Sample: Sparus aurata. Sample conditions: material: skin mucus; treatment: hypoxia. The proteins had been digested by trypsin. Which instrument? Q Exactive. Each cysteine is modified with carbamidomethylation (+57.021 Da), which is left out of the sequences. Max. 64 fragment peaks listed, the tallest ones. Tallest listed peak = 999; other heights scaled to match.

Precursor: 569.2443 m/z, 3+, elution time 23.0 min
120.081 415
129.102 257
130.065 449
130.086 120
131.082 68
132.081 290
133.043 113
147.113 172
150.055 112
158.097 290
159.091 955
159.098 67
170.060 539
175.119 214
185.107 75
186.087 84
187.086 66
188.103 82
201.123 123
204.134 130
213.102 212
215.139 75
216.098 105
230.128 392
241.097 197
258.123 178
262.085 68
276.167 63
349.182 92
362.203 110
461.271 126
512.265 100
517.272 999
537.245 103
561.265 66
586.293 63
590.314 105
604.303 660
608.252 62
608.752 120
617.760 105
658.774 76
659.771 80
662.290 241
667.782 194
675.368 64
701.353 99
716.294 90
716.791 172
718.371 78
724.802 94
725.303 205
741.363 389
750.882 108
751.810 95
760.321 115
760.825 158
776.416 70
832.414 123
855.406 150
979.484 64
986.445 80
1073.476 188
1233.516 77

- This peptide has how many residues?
  The peptide has 15 residues.

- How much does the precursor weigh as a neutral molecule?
  It comes to 1704.711 Da, via (m/z − 1.00728) × 3.

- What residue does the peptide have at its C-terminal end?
  Arginine (R).

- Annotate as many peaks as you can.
  133.043 immonium C(cam) | 159.091 immonium W | 175.119 y1 | 186.087 int. AN | 188.103 int. NT-CO | 216.098 int. NT | 230.128 a2 | 258.123 b2 | 262.085 int. TC | 349.182 y3 | 517.272 y5 | 537.245 y10^2 | 586.293 y6-H2O | 604.303 y6 | 608.252 y11-H2O^2 | 658.774 y12-H2O^2 | 667.782 y12^2 | 716.294 y13-NH3^2 | 724.802 y13^2 | 741.363 y7 | 751.810 y14-NH3^2 | 760.321 y14^2 | 760.825 y14^2 M+1 | 855.406 y8 | 986.445 y9 | 1073.476 y10 | 1233.516 y11

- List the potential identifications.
  WANTCSMNHSPASSR (0.99)

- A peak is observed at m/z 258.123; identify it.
  m/z 258.123 is identified as b2, representing the first 2 residues (WA), charge 1+.

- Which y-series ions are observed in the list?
  y1, y3, y5, y6, y7, y8, y9, y10, y11, y12, y13 and y14.